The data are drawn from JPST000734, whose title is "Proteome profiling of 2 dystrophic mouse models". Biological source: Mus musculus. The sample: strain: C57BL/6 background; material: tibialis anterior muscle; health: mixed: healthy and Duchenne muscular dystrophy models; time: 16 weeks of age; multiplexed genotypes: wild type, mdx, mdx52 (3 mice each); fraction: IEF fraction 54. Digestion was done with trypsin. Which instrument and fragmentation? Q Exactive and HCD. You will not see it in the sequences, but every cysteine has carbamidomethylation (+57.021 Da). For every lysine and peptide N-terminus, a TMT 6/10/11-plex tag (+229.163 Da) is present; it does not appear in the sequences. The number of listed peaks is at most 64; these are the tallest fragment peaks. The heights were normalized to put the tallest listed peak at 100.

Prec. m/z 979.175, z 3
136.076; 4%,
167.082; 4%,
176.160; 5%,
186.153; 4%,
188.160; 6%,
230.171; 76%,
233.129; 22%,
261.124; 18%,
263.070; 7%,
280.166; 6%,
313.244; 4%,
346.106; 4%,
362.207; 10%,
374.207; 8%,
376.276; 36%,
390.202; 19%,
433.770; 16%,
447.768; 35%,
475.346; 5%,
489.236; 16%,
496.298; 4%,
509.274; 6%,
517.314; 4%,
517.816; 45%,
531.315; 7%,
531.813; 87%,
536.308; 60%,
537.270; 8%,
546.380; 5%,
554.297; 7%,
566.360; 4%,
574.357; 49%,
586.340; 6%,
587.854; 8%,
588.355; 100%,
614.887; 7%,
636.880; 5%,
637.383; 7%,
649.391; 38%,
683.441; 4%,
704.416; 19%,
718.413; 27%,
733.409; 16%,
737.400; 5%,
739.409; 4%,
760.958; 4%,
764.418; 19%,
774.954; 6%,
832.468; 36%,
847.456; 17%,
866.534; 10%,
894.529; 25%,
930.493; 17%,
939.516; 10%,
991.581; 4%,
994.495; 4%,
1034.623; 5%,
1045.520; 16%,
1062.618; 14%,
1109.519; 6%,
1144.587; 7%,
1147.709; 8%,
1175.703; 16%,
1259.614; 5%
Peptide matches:
- CFKPALPYLDVDM[Oxidation]M[Oxidation]DICK - very strong
Modifications: oxidation on M13 and oxidation on M14; Molecular formula: C122[13C]12H214N25[15N]3O36S4; Calculated monoisotopic mass: 2934.4972 Da; Share of listed intensity explained: 73%; Neutral mass: 2934.503 Da; Residues the ladder does not order: V11-D12
Peak labels:
136.076; 4% "Imm-Y",
167.082; 4% "n/a",
176.160; 5% "n/a",
186.153; 4% "n/a",
188.160; 6% "n/a",
230.171; 76% "intact tag",
233.129; 22% "int(PY-CO)",
261.124; 18% "int(PY)",
263.070; 7% "int(DM[Oxidation])",
280.166; 6% "n/a",
313.244; 4% "n/a",
346.106; 4% "n/a",
362.207; 10% "a1",
374.207; 8% "int(LPY)",
376.276; 36% "y1",
390.202; 19% "b1",
433.770; 16% "n/a",
447.768; 35% "b3²⁺",
475.346; 5% "n/a",
489.236; 16% "int(PYLD)",
496.298; 4% "b4²⁺",
509.274; 6% "a2",
517.314; 4% "n/a",
517.816; 45% "n/a",
531.315; 7% "n/a",
531.813; 87% "b5²⁺",
536.308; 60% "y2",
537.270; 8% "b2",
546.380; 5% "n/a",
554.297; 7% "n/a",
566.360; 4% "n/a",
574.357; 49% "n/a",
586.340; 6% "n/a",
587.854; 8% "n/a",
588.355; 100% "b6²⁺",
614.887; 7% "n/a",
636.880; 5% "b7²⁺",
637.383; 7% "b7²⁺ iso1",
649.391; 38% "y3",
683.441; 4% "n/a",
704.416; 19% "n/a",
718.413; 27% "b8²⁺",
733.409; 16% "n/a",
737.400; 5% "n/a",
739.409; 4% "n/a",
760.958; 4% "n/a",
764.418; 19% "y4",
774.954; 6% "b9²⁺",
832.468; 36% "b10²⁺",
847.456; 17% "y5-CH4SO",
866.534; 10% "a3",
894.529; 25% "b3",
930.493; 17% "n/a",
939.516; 10% "b12²⁺",
991.581; 4% "b4",
994.495; 4% "y6-CH4SO",
1034.623; 5% "a5",
1045.520; 16% "n/a",
1062.618; 14% "b5",
1109.519; 6% "y7-CH4SO",
1144.587; 7% "n/a",
1147.709; 8% "a6",
1175.703; 16% "b6",
1259.614; 5% "n/a"